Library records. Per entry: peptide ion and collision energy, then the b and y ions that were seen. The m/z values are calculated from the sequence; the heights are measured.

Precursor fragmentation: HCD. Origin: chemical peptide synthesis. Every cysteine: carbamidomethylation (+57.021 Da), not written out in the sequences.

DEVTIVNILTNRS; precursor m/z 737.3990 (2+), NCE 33
245.077 100 b2
262.151 4 y2
344.145 29 b3
376.194 10 y3
445.193 32 b4
477.242 33 y4
558.277 7 b5
590.326 43 y5
657.345 3 b6
703.410 19 y6
771.388 2 b7
817.453 69 y7
884.472 4 b8
916.521 100 y8
1029.605 35 y9
1130.653 48 y10
1229.721 6 y11

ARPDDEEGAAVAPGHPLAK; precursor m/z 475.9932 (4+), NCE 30
147.113 8 y1
218.150 4 y2
228.146 15 b2
283.176 4 y5^2+
311.687 1 y6^2+
331.234 1 y3
342.651 5 b6^2+
360.214 100 y7^2+
395.732 46 y8^2+
407.172 8 b7^2+
428.287 29 y4
435.683 12 b8^2+
440.225 8 b4
445.266 4 y9^2+
471.202 9 b9^2+
480.785 7 y10^2+
555.252 40 b5
556.254 9 b11^2+
565.346 4 y5
622.367 13 y6
684.295 50 b6
719.420 75 y7
790.457 33 y8
813.337 14 b7
870.359 29 b8
889.525 4 y9
941.396 12 b9
1012.433 5 b10

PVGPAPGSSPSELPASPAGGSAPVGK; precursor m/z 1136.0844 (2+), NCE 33
147.113 3 y1
197.128 15 b2
204.134 31 y2
254.150 20 b3
303.203 6 y3
351.203 5 b4
400.255 100 y4
422.240 42 b5
471.293 18 y5
519.293 3 b6
558.325 8 y6
576.314 5 b7
615.346 8 y7
663.346 6 b8
672.367 15 y8
743.405 3 y9
750.378 12 b9
761.399 1 y17^2+
840.457 42 y10
847.431 1 b10
848.431 1 y19^2+
925.468 18 y21^2+
927.489 15 y11
934.463 2 b11
960.987 1 y22^2+
998.527 3 y12
1009.513 3 y23^2+
1038.024 4 y24^2+
1063.505 7 b12
1095.579 50 y13
1176.589 15 b13
1208.663 8 y14
1273.642 1 b14
1337.706 2 y15
1344.679 3 b15
1424.738 1 y16
1431.711 5 b16
1521.791 14 y17
1599.801 1 b18
1608.823 4 y18
1695.855 1 y19
1752.876 1 y20
1800.876 1 b21
1849.929 7 y21
1871.913 1 b22
1920.966 1 y22

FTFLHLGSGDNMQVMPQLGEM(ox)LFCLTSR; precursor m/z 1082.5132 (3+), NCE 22
175.119 2 y1
249.123 1 b2
262.151 7 y2
363.199 9 y3
476.283 5 y4
595.285 1 b11^2+
615.286 1 y10^2+
636.313 12 y5
646.335 1 b5
660.806 2 b12^2+
671.828 4 y11^2+
724.835 20 b13^2+
735.858 1 y12^2+
759.419 2 b6
774.369 45 b14^2+
783.382 9 y6
784.384 100 y13^2+
839.889 23 b15^2+
849.904 21 y14^2+
888.416 1 b16^2+
896.466 4 y7
899.438 3 y15^2+
952.445 5 b17^2+
963.468 2 y16^2+
1008.987 13 b18^2+
1028.988 1 y17^2+
1037.498 2 b19^2+
1043.501 4 y8
1102.019 1 b20^2+
1172.544 3 y9
1175.537 2 b21^2+
1189.564 1 b11
1229.565 19 y10
1232.079 3 b22^2+
1305.613 3 b23^2+
1320.604 3 b12
1342.649 5 y11
1385.628 1 b24^2+
1442.170 1 b25^2+
1448.663 3 b13
1470.708 2 y12
1547.731 8 b14
1549.732 3 y27^2+
1567.761 33 y13
1678.772 20 b15
1698.801 5 y14
1797.870 1 y15

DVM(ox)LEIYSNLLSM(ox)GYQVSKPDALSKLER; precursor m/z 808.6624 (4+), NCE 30
175.119 43 y1
215.103 25 b2
249.157 12 y6^3+
304.162 8 y2
362.138 98 b3
475.222 25 b4
514.790 20 y9^2+
604.265 42 b5
622.354 17 y11^2+
632.373 10 y5
642.331 14 y17^3+
671.888 14 y12^2+
717.349 22 b6
735.917 15 y13^2+
784.746 7 y21^3+
816.494 13 y7
817.449 14 y14^2+
839.100 11 y22^3+
845.960 47 y15^2+
880.412 17 b7
919.477 29 y16^2+
957.504 7 y25^3+
962.993 100 y17^2+
967.444 8 b8
1006.516 12 y26^3+
1019.536 58 y18^2+
1028.573 63 y9
1076.078 15 y19^2+
1176.615 22 y21^2+
1243.700 13 y11
1258.147 7 y22^2+
1342.769 7 y12

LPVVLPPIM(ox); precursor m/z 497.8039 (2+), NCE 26
166.053 100 y1
211.144 5 b2
279.137 5 y2
310.213 19 b3
376.190 8 y3
409.281 34 b4
473.243 60 y4
522.365 51 b5
586.327 4 y5
619.418 17 b6
716.471 10 b7
784.464 1 y7
829.555 42 b8

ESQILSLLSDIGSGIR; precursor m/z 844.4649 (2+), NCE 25
175.119 12 y1
288.203 4 y2
345.140 32 b3
345.224 4 y3
432.257 7 y4
458.225 45 b4
489.278 28 y5
571.309 20 b5
602.362 10 y6
658.341 11 b6
672.398 4 y13^2+
717.389 24 y7
736.428 4 y14^2+
771.425 14 b7
804.421 71 y8
884.509 14 b8
917.505 79 y9
971.541 8 b9
1030.589 38 y10
1086.568 5 b10
1117.621 100 y11
1230.705 68 y12
1256.673 3 b12
1343.789 9 y13